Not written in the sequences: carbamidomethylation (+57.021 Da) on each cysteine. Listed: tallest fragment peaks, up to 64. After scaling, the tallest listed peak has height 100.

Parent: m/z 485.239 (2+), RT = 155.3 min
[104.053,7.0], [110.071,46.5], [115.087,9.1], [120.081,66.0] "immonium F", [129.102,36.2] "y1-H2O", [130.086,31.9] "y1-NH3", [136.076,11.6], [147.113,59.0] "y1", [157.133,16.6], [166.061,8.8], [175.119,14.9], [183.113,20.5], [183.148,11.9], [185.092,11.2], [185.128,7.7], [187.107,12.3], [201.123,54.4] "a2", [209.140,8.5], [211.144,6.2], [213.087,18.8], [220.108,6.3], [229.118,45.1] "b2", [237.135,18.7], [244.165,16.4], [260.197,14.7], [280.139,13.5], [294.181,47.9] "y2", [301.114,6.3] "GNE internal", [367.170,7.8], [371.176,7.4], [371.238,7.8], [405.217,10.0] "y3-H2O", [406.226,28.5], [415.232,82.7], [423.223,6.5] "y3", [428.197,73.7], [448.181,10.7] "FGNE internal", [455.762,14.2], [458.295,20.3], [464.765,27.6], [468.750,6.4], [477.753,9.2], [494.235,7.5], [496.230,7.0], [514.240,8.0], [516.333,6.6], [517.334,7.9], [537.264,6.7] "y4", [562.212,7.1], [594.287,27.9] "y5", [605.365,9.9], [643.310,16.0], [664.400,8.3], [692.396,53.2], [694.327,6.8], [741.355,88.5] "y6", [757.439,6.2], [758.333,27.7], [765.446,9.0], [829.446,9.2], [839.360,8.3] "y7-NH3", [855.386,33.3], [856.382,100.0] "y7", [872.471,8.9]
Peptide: IDFGNEFK
How sure: almost certain, 99%
Share of listed intensity explained: 43%
Bond coverage: 7 of 7
From protein: Death-associated protein kinase 1 (DAPK1, P53355)
Location: 168-175
Neutral mass: 968.463 Da

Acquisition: Species of origin: Homo sapiens. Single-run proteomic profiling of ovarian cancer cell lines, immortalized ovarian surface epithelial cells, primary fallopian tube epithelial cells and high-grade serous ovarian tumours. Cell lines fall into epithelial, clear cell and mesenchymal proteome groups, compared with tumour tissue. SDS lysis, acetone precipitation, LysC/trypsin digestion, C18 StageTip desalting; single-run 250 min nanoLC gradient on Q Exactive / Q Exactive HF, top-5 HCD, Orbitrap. Digestion enzyme: trypsin. Peptides were fragmented with HCD.